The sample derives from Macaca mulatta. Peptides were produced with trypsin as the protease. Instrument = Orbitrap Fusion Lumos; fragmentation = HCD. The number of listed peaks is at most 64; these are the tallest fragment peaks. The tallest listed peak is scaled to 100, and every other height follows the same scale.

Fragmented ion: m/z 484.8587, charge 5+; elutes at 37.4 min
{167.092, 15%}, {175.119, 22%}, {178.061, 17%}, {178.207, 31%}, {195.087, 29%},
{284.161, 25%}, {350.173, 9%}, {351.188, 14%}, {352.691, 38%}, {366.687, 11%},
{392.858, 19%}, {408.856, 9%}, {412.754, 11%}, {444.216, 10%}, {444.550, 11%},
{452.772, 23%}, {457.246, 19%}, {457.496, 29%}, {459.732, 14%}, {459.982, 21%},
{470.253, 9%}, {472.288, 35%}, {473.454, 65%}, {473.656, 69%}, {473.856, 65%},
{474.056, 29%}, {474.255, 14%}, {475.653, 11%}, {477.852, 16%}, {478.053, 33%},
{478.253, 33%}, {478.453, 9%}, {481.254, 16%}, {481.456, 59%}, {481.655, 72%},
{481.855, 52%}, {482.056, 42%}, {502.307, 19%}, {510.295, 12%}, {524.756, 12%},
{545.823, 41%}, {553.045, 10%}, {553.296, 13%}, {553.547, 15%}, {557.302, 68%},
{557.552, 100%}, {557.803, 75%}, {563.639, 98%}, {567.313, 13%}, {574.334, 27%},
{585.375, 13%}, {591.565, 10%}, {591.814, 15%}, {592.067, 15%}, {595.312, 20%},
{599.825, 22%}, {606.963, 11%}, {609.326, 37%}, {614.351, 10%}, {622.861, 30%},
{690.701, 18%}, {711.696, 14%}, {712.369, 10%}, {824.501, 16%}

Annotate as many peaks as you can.
175.119: y1 +R, 472.288: y4 +PSL, 585.375: y5 +L, 452.772: y7²⁺ +YR, 502.307: y8²⁺ +V, 545.823: y9²⁺ +S, 574.334: y10²⁺ +G, 622.861: y11²⁺ +P, 510.295: y13³⁺ +RQ, 563.639: y14³⁺ +C[+57.0215], 609.326: y15³⁺ +H, 690.701: y17³⁺ +PF, 473.454: y19⁵⁺ +HR, 195.087: b2 +GH, 351.188: b3 +R, 595.312: b5 +PF, 366.687: b6²⁺ +H, 524.756: b8²⁺ +C[+57.0215]R, 350.173: b8³⁺, 392.858: b9³⁺ +Q, 444.216: b11³⁺ +PG, 711.696: b18³⁺, 614.351: y11-NH3²⁺, 167.092: a2, 567.313: a5, 481.254: precursor-H2O⁵⁺, 481.456: precursor-NH3⁵⁺, 444.550: b11³⁺+i, 473.656: y19⁵⁺+i, 473.856: y19⁵⁺+2i, 474.056: y19⁵⁺+3i, 481.655: precursor-NH3⁵⁺+i, 481.855: precursor-NH3⁵⁺+2i, 482.056: precursor-NH3⁵⁺+3i

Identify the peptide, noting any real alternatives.
GHRPFHC[+57.0215]RQPGSVYRLPSLR, very high, 99%